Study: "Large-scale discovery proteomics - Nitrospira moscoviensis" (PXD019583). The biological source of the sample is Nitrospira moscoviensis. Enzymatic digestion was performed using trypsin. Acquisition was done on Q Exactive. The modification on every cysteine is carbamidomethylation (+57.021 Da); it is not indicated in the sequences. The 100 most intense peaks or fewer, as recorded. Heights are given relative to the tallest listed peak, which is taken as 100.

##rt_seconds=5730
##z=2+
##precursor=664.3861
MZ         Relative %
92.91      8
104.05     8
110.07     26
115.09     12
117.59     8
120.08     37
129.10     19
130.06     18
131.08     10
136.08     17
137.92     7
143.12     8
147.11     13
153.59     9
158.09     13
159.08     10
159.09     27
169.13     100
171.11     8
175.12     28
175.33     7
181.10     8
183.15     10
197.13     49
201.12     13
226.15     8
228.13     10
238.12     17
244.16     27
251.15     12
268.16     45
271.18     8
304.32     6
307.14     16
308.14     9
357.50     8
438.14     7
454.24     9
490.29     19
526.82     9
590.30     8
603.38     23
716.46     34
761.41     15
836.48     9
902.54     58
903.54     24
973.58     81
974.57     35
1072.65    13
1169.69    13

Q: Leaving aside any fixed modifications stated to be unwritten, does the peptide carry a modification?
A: No, none.

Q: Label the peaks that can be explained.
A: 175.12 -> y1 | 490.29 -> y4 | 603.38 -> y5 | 716.46 -> y6 | 902.54 -> y7 | 973.58 -> y8 | 1072.65 -> y9 | 1169.69 -> y10 | 159.08 -> b2 | 158.09 -> y1-NH3 | 238.12 -> b3-H2O | 131.08 -> a2 | 228.13 -> a3 | 268.16 -> int. PVA | 454.24 -> int. PVAW | 159.09 -> W immonium

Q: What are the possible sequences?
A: {"GTPVAWLITLTR": "99%"}

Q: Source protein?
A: Putative RNA polymerase sigma factor, sigma-24-like protein (NITMOv2_2457, A0A0K2GD37), residues 76 to 87.

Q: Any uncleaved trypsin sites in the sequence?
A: None.